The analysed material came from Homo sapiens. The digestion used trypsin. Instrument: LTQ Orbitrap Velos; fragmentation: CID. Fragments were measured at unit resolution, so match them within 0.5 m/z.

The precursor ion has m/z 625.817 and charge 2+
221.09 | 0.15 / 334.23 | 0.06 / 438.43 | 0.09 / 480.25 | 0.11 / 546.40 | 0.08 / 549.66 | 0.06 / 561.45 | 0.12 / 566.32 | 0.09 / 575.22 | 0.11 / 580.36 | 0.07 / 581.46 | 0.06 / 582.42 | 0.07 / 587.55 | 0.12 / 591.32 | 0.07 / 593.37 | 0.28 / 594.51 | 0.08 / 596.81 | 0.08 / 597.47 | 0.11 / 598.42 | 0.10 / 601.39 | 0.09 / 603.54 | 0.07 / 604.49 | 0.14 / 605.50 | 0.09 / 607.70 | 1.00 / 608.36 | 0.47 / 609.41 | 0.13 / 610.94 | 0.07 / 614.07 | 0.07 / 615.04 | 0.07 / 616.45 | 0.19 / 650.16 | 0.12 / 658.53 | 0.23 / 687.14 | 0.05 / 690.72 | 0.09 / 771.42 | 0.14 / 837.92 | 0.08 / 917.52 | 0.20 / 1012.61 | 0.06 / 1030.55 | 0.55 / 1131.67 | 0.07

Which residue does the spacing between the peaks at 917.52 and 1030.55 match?
The residue mass of leucine or isoleucine (L/I) is 113.08, which matches the gap of 113.03.

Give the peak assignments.
mz,ion
221.09,y2 +TT
334.23,y3 +I
601.39,y6 +GPI
658.53,y7 +G
771.42,y8 +L
480.25,b5
593.37,b6 +L
650.16,b7 +G
917.52,b10 +GPI
1030.55,b11 +I
1131.67,b12 +T
575.22,b6-18
1012.61,b11-18
594.51,b6+i

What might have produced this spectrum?
1) GSYGDLGGPIITT (0.99)

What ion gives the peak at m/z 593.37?
The signal at m/z 593.37 is annotated b6: the first 6 residues (GSYGDL), charge 1+.